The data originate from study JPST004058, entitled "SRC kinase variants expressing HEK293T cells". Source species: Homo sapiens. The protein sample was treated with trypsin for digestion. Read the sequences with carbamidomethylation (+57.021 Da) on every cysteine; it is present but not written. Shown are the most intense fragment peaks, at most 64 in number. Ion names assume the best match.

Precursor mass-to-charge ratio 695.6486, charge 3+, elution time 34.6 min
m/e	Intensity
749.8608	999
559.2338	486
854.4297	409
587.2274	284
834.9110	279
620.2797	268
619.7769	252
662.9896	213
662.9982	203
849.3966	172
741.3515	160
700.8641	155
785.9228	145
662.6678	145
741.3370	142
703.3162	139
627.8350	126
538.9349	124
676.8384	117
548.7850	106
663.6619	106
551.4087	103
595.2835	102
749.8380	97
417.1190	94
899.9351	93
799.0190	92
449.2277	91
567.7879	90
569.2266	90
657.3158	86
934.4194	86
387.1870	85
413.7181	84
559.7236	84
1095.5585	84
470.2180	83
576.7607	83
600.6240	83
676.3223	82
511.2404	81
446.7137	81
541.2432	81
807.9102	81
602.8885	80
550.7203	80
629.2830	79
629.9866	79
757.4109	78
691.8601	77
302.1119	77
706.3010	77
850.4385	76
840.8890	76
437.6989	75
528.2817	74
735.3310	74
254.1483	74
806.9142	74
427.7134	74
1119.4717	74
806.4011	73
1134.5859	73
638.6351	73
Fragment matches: 619.7769 = y11^2 | 676.3223 = y12^2 +I | 749.8608 = y13^2 +F | 806.4011 = y14^2 +I | 834.9110 = y15^2 +G | 417.1190 = b4 | 587.2274 = b6 +GI | 934.4194 = b9 +FIS | 449.2277 = y9-H3PO4^2 | 700.8641 = y13-H3PO4^2 | 741.3370 = y13-NH3^2 | 757.4109 = y14-H3PO4^2 | 785.9228 = y15-H3PO4^2 | 850.4385 = y16-H3PO4^2 | 569.2266 = b6-H2O | 559.2338 = a6 | 662.9896 = precursor-H3PO4^3 | 620.2797 = y11^2 13C
Best match: GDDEGIFISRVS[Phospho]EEGPAAR, favoured, 80%; else GDDEGIFIS[Phospho]RVSEEGPAAR, outside chance, 10%
The peaks do not settle the modification site.
From protein: Protein scribble homolog (SCRIB, Q14160)
Location: 753-771
Species: Homo sapiens
Neutral mass: 2083.924 Da